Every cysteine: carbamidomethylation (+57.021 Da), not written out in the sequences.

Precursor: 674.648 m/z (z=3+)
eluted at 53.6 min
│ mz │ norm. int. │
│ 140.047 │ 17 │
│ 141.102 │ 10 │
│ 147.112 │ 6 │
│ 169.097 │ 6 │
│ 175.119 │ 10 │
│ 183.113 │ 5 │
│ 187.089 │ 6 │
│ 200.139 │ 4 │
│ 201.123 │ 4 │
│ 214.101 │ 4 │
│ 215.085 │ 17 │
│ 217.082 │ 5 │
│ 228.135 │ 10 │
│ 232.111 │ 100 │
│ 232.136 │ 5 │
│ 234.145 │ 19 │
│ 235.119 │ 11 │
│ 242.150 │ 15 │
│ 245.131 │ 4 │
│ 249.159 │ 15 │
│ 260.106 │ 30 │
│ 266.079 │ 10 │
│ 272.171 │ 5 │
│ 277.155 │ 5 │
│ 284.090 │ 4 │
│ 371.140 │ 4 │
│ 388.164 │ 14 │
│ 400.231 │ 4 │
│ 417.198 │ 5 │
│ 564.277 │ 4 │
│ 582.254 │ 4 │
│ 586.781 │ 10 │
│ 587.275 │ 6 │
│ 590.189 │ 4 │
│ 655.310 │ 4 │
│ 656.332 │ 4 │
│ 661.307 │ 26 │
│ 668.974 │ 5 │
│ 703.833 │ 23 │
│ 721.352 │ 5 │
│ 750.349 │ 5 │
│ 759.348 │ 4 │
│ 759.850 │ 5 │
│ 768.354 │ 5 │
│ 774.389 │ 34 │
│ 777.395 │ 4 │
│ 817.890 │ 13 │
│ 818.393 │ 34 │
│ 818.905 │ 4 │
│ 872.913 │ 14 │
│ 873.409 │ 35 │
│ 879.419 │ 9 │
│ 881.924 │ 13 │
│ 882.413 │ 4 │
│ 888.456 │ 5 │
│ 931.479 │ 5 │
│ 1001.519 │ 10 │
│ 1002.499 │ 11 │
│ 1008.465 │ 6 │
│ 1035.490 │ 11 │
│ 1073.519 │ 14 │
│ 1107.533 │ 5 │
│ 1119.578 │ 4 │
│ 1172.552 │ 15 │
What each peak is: 232.11 -> a2, 873.41 -> y15-NH3 2+, 260.11 -> b2, 703.83 -> y12 2+, 234.15 -> y2, 1172.55 -> y10, 388.16 -> b3, 872.91 -> y15-H2O 2+, 817.89 -> y14 2+, 881.92 -> y15 2+, 235.12 -> int PH, 1035.49 -> y9, 586.78 -> y10 2+, 228.14 -> int VQ, 147.11 -> y1, 759.85 -> y13-NH3 2+, 668.97 -> precursor-NH3 3+, 768.35 -> y13 2+, 759.35 -> y13-H2O 2+, 564.28 -> y5, 200.14 -> int VQ-CO, 655.31 -> y11 2+, 371.14 -> b3-NH3
Rank 1: CVQVEPHHGEVWCAVSK (confident, 99%)
Modifications: only the fixed ones; Molecular formula: C87H132N26O26S2; Cleavages seen: 10 of 16; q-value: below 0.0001; Species: Nematostella vectensis

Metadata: The sample was obtained from Nematostella vectensis. The proteins had been digested by trypsin. Spectra were acquired by HCD fragmentation; the instrument was Q Exactive.